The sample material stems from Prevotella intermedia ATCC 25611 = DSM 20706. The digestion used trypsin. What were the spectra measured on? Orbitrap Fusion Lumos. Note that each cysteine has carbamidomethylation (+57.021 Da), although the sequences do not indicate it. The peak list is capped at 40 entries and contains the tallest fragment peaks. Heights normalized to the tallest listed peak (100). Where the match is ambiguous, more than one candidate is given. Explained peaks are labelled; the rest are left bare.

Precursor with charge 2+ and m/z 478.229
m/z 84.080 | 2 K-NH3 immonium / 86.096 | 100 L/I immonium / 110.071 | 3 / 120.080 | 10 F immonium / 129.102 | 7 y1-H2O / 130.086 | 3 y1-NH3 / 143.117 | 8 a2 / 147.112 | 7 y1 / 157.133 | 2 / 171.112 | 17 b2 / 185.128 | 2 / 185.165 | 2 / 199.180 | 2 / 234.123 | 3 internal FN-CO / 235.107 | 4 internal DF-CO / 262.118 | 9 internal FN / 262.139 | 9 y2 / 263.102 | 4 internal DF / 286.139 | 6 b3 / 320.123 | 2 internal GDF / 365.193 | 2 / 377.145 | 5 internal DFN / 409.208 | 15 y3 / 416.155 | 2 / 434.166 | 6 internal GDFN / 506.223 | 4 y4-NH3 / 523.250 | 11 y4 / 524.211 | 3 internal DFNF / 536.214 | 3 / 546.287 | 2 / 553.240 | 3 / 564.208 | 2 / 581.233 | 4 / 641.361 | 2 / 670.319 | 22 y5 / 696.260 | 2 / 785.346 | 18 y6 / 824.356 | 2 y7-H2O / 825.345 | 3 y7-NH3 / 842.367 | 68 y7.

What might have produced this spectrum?
LGDFNFDK (prob. 99%)

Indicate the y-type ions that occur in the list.
y1, y2, y3, y4, y5, y6 and y7.

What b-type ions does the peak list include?
b2 and b3.

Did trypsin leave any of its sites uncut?
Zero.

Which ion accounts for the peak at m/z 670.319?
The ion y5 accounts for m/z 670.319: the last 5 residues (FNFDK), charge 1+.